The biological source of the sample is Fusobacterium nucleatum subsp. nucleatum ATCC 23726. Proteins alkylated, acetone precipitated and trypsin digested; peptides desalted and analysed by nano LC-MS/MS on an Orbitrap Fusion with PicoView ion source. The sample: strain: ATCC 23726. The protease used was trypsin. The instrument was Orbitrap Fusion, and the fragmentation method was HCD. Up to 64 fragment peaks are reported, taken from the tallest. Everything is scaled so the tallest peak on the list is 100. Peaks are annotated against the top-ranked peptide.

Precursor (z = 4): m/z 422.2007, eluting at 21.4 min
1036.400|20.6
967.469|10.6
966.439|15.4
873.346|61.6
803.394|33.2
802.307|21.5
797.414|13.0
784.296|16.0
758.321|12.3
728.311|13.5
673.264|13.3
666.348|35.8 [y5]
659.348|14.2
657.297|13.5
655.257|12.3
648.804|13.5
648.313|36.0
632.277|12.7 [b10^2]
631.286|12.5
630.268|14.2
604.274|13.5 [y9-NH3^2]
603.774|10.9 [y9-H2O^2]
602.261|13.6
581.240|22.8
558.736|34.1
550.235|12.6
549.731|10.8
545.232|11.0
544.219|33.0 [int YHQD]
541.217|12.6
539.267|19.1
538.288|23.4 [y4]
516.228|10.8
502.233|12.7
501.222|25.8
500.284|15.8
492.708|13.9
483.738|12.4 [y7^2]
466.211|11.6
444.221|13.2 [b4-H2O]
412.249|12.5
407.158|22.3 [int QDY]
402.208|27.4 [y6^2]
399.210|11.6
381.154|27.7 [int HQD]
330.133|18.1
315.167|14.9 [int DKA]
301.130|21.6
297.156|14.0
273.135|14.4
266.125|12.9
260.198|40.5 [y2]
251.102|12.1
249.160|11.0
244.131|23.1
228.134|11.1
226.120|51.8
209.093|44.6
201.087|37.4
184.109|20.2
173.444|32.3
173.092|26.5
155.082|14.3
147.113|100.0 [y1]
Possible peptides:
  FDKAEEYHQDYLK	99%
Modifications: none | Formula: C77H108N18O25 | Calculated monoisotopic mass: 1684.7733 Da | Mass error: +0.2 ppm | Protein: Multifunctional fusion protein (msrB, D5RDT2) | Organism: Fusobacterium nucleatum